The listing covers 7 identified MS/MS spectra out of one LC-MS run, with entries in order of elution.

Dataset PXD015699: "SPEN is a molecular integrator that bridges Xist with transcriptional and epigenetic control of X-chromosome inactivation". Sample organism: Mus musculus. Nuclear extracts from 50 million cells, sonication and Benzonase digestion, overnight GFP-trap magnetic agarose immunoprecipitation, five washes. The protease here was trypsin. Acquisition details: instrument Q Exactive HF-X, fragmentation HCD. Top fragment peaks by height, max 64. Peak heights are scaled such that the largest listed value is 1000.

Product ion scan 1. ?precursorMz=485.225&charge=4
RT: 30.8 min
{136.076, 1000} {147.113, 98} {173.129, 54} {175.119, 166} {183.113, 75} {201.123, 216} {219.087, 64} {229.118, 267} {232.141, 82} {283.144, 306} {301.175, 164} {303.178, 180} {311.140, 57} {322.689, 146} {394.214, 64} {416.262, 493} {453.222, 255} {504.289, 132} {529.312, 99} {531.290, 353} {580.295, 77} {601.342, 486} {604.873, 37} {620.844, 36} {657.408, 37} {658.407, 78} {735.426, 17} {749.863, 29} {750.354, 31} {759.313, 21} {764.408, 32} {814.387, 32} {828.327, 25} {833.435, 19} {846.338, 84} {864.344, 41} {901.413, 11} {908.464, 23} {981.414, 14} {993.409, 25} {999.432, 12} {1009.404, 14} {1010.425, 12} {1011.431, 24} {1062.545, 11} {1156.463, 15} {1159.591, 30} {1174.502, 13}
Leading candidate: YFESDHPGPGSYPSNRK
Estimated confidence: almost certain, 99%
Formula: C86H120N24O28 | Bond coverage: 9 of 16 | Order taken from the database: Y1-F2, S4-H6, G8-P9, G10-S11, S14-R16
Annotated peaks: 136.076 is immonium Y | 147.113 is y1 | 283.144 is a2 | 301.175 is y5 2+ | 311.140 is b2 | 504.289 is y4 | 580.295 is y11 2+ | 601.342 is y5 | 749.863 is y14 2+ | 764.408 is y6 | 814.387 is y15 2+ | 833.435 is y7-H2O | 908.464 is y8 | 1062.545 is y10 | 1156.463 is b11-H2O | 1159.591 is y11 | 1174.502 is b11

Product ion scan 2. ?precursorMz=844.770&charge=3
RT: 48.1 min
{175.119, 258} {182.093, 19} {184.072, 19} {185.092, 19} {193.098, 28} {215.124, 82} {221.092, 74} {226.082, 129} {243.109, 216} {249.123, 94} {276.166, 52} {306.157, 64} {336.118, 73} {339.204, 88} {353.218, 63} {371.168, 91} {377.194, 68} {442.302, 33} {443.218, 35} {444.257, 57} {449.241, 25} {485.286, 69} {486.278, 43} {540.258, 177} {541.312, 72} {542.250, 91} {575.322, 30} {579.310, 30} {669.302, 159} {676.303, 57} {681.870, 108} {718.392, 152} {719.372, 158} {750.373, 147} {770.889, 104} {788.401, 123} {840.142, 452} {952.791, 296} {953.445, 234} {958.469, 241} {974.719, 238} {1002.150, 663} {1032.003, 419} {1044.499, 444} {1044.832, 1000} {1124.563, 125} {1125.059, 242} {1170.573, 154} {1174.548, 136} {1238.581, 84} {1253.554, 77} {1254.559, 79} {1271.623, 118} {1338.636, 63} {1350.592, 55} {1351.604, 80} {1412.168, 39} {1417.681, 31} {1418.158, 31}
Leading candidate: LGLSVFTHHRVDSEGPSTAPTAPR
Estimated confidence: highly likely, 90%
Formula: C110H174N34O35 | Bond coverage: 9 of 23 | Order taken from the database: L1-L3, S4-V5, T7-H9, R10-D12, S13-G15, P16-A19, T21-P23
Annotated peaks: 175.119 is y1 | 353.218 is b4-H2O | 444.257 is y4 | 449.241 is y9 2+ | 541.312 is y5 | 681.870 is b12 2+ | 750.373 is y21 3+ | 770.889 is y15 2+ | 958.469 is y18 2+ | 1032.003 is y19 2+ | 1125.059 is y21 2+ | 1170.573 is y12
Likely also present: NQQFHKEREQPPRFAQPGSFEYEYAMR [z=4] - 243.109 is b2 | 306.157 is y2 | 371.168 is b3 | 377.194 is y3 | 540.258 is y4 | 669.302 is y5

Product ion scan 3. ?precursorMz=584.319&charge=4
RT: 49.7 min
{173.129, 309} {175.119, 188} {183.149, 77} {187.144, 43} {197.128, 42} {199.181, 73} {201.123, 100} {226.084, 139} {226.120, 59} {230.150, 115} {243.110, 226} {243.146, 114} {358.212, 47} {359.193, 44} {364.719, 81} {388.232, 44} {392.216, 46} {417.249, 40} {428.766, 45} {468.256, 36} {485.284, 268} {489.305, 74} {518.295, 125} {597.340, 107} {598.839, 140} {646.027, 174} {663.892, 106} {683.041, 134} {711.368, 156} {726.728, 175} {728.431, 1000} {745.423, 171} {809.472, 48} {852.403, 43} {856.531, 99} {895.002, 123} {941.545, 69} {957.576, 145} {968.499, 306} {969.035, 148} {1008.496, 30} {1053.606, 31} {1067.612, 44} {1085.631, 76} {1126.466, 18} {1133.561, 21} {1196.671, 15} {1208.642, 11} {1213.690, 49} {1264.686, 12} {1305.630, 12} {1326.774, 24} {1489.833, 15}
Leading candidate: GVNQFGNKYIQQTKPLTLER
Estimated confidence: almost certain, 99%
Formula: C104H168N30O31 | Bond coverage: 14 of 19 | Order taken from the database: G1-V2, N3-Q4, G6-N7, P15-L16, L18-E19
Annotated peaks: 175.119 is y1 | 230.150 is int. TK | 243.110 is int. NQ | 243.146 is a3 | 358.212 is int. QTK | 364.719 is y6 2+ | 417.249 is y3 | 428.766 is y7 2+ | 518.295 is y4 | 598.839 is y10-NH3 2+ | 646.027 is y16 3+ | 663.892 is y11 2+ | 726.728 is y18 3+ | 728.431 is y6 | 745.423 is y12 2+ | 809.472 is y13 2+ | 856.531 is y7 | 895.002 is y15 2+ | 957.576 is y8 | 1008.496 is b9 | 1085.631 is y9 | 1196.671 is y10-NH3 | 1213.690 is y10 | 1326.774 is y11 | 1489.833 is y12

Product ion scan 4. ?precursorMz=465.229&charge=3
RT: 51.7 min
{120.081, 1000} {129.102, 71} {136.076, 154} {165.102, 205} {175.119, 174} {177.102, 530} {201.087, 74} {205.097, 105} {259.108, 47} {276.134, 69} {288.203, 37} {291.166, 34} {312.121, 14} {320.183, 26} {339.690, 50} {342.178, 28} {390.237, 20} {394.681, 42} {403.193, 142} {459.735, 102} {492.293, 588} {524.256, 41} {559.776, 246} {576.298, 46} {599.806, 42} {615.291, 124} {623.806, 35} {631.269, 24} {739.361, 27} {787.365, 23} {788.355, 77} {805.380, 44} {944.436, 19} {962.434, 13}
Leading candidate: FQAEIPMMRDR
Estimated confidence: almost certain, 99%
Formula: C59H96N18O17S2 | Bond coverage: 6 of 10 | Order taken from the database: P6-D10
Annotated peaks: 120.081 is immonium F | 175.119 is y1 | 201.087 is int. AE | 259.108 is b2-NH3 | 276.134 is b2 | 394.681 is y6-NH3 2+ | 403.193 is y6 2+ | 459.735 is y7 2+ | 524.256 is y8 2+ | 559.776 is y9 2+ | 615.291 is y10-NH3 2+ | 623.806 is y10 2+ | 631.269 is int. PMMRD | 787.365 is y6-H2O | 788.355 is y6-NH3 | 805.380 is y6

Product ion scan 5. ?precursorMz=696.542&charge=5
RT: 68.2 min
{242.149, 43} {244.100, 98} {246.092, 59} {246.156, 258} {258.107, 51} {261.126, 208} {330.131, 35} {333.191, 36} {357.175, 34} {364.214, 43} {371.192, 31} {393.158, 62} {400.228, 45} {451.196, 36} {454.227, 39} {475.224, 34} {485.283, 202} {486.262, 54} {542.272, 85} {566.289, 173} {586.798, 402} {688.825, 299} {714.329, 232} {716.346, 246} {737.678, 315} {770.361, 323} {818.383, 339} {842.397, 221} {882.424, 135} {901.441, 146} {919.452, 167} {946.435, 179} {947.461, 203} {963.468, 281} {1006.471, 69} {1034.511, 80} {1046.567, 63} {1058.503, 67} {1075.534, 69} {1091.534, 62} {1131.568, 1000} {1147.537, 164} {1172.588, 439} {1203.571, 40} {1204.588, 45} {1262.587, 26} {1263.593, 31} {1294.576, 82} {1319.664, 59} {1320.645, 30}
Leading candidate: RQQEFEQKEEVLQELNMFPQLDDEATRK
Estimated confidence: highly likely, 90%
Formula: C149H236N42O52S | Bond coverage: 11 of 27 | Order taken from the database: R1-E4, F5-E6, K8-E9, E10-V11, L12-E14, L15-M17, D22-K28
Annotated peaks: 357.175 is int. ELN | 371.192 is int. LQE | 393.158 is int. NMF | 454.227 is int. PQLD | 542.272 is b4 | 586.798 is y10 2+ | 716.346 is b11 2+ | 818.383 is b6 | 882.424 is b21 3+ | 901.441 is b14 2+ | 946.435 is b7 | 947.461 is y8 | 1006.471 is b16-NH3 2+ | 1058.503 is y9-NH3 | 1075.534 is y9 | 1172.588 is y10 | 1203.571 is b9 | 1319.664 is y11

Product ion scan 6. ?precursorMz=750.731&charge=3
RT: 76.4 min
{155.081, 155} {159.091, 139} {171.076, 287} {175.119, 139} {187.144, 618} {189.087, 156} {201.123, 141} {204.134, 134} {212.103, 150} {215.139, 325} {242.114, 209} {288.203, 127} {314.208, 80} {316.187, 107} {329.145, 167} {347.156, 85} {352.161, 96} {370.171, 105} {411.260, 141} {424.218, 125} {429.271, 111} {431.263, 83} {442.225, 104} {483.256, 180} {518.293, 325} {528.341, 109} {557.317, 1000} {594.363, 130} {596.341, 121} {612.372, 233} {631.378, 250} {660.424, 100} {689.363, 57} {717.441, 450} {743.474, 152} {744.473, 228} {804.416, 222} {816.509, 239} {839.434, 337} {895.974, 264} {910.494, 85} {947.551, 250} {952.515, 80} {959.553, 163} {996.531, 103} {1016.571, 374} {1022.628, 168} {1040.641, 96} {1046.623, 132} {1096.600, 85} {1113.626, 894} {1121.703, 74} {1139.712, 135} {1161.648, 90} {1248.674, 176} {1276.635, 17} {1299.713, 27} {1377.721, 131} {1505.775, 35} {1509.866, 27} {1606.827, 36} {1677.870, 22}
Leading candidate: STASLLATQESDVMVGPFKLR
Estimated confidence: almost certain, 99%
Formula: C98H164N26O32S | Bond coverage: 16 of 20 | Order taken from the database: S1-T2, A3-S4, P17-K19
Annotated peaks: 171.076 is b2-H2O | 175.119 is y1 | 189.087 is b2 | 242.114 is b3-H2O | 288.203 is y2 | 314.208 is int. SLL | 329.145 is b4-H2O | 347.156 is b4 | 442.225 is b5-H2O | 660.424 is y5 | 689.363 is y12 2+ | 717.441 is y6 | 816.509 is y7 | 839.434 is y15 2+ | 895.974 is y16 2+ | 947.551 is y8 | 952.515 is y17 2+ | 1046.623 is y9 | 1161.648 is y10 | 1248.674 is y11 | 1377.721 is y12 | 1505.775 is y13 | 1606.827 is y14 | 1677.870 is y15
Likely also present: TITLVKSPISVPGGSALISNLGK [z=3] - 204.134 is y2 | 215.139 is b2 | 316.187 is b3 | 429.271 is b4 | 431.263 is y4 | 518.293 is y5 | 528.341 is b5 | 631.378 is y6 | 959.553 is y10 | 1016.571 is y11 | 1040.641 is b10 | 1113.626 is y12 | 1509.866 is y16

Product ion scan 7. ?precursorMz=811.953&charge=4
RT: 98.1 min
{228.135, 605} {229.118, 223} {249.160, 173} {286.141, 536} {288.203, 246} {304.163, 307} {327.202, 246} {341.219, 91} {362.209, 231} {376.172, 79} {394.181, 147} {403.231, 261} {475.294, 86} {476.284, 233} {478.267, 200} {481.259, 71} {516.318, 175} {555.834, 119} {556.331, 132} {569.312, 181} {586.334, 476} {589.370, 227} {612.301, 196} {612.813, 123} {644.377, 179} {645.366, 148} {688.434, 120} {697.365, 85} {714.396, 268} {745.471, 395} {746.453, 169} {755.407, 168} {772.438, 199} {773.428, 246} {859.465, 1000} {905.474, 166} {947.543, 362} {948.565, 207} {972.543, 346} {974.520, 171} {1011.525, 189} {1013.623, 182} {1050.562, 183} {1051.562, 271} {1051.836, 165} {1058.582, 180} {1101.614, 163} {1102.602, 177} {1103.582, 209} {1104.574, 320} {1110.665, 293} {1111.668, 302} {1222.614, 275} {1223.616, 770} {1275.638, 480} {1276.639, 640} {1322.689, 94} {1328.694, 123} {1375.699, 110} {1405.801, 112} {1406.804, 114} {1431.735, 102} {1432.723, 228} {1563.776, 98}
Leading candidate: VVYIFGPPVKEPPTDVTPTFLTTGVLSTLR
Estimated confidence: highly likely, 90%
Formula: C153H242N34O43 | Bond coverage: 10 of 29 | Order taken from the database: V1-Y3, F5-V9, K10-T17, P18-L21, S27-T28, L29-R30
Annotated peaks: 288.203 is y2 | 362.209 is b3 | 475.294 is b4 | 476.284 is y4 | 589.370 is y5 | 688.434 is y6 | 745.471 is y7 | 947.543 is y9 | 972.543 is b9 | 1328.694 is b25 2+ | 1405.801 is y13 | 1406.804 is y13 13C